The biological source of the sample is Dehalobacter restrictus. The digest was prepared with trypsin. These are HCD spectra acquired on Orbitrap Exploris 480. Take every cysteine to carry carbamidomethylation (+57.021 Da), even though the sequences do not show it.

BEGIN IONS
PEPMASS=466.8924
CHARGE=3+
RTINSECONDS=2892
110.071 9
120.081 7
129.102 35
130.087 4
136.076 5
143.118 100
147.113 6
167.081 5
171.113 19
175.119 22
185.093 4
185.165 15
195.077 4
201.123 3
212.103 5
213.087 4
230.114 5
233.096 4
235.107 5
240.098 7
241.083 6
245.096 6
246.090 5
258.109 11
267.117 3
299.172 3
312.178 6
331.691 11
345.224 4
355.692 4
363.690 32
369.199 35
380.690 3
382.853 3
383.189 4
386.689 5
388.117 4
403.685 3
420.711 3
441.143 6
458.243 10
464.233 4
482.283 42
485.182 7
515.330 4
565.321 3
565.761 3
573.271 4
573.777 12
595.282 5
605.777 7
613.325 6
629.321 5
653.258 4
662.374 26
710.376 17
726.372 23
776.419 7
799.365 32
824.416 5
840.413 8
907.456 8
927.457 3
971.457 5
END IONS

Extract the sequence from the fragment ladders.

A neutral mass of 1397.655 Da follows from the precursor at m/z 466.8924 with charge 3+.

y ladder as read from the C-terminus, with water plus a proton (19.018) as the base:
y1 175.119: +156.101 = R
y2 312.178: +137.059 = H
y3 369.199: +57.021 = G
y4 482.283: +113.084 = L/I
y5 629.321: +147.038 = M(+15.99)
y6 726.372: +97.051 = P
y7 840.413: +114.041 = N
y8 971.457: +131.044 = M
Taking the last y ion from MH+ leaves 427.21 = an open gap

From the N-terminus, the b series, with one proton (1.007) as its origin:
b2 171.113: +170.106 = tentatively A + V, or G + L/I, order unknown
b3 299.172: +128.059 = Q

Given the precursor mass, the b ion at 299.172 and the y ion at 971.457 break bonds that are 129.04 apart: E

The steps fix (170.106 Da)QEMNPM(ox)LGHR, where a mass stands for residues that they leave open. Leu and Ile weigh the same, so both are written L.

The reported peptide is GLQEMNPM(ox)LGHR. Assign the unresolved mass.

GL weighs 170.106, for the gap of 170.106.
The whole peptide comes to 1397.654 Da, against 1397.655 measured.

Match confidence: good
Also possible: GLQEM(ox)NPMLGHR (speculative)
Peak identities, taking the likeliest candidate: 110.071 H immonium, 143.118 a2, 171.113 b2, 175.119 y1, 212.103 int. NP, 230.114 int. QE-CO, 240.098 int. QE-H2O, 245.096 int. PM(ox), 246.090 int. MN, 258.109 int. QE, 299.172 b3, 312.178 y2, 331.691 y6-CH4SO 2+, 363.690 y6 2+, 369.199 y3, 420.711 y7 2+, 482.283 y4, 565.321 y5-CH4SO, 605.777 y10-H2O 2+, 629.321 y5, 662.374 y6-CH4SO, 726.372 y6, 776.419 y7-CH4SO, 840.413 y7, 907.456 y8-CH4SO, 971.457 y8